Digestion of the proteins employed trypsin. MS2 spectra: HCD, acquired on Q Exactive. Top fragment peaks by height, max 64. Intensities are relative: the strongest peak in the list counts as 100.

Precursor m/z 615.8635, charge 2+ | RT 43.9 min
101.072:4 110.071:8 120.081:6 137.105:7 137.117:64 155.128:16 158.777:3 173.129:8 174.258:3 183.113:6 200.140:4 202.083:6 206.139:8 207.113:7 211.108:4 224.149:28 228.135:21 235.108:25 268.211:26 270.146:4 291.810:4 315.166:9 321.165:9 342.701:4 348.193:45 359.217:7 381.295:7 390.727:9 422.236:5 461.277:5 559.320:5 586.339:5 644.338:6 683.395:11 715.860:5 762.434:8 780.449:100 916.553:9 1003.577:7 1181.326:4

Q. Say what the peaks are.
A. 120.081 (F immonium) | 137.117 (y1-H2O) | 155.128 (y1) | 200.140 (a2) | 202.083 (int. NS) | 206.139 (int. SK[Label:13C(6)15N(2)]-H2O) | 211.108 (b2-NH3) | 224.149 (int. SK[Label:13C(6)15N(2)]) | 228.135 (b2) | 315.166 (b3) | 359.217 (y3) | 390.727 (y7++) | 422.236 (int. PPNI) | 559.320 (y10++) | 586.339 (y5) | 683.395 (y6) | 780.449 (y7) | 916.553 (y8) | 1003.577 (y9)

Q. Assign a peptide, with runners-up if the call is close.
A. LNSK[Label:13C(6)15N(2)]PPNIGFK[Label:13C(6)15N(2)]
How sure: near certain, 99%

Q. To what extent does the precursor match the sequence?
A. +1.7 ppm, based on a calculated m/z of 615.8624.

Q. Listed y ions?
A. y1, y3, y5, y6, y7, y8, y9 and y10.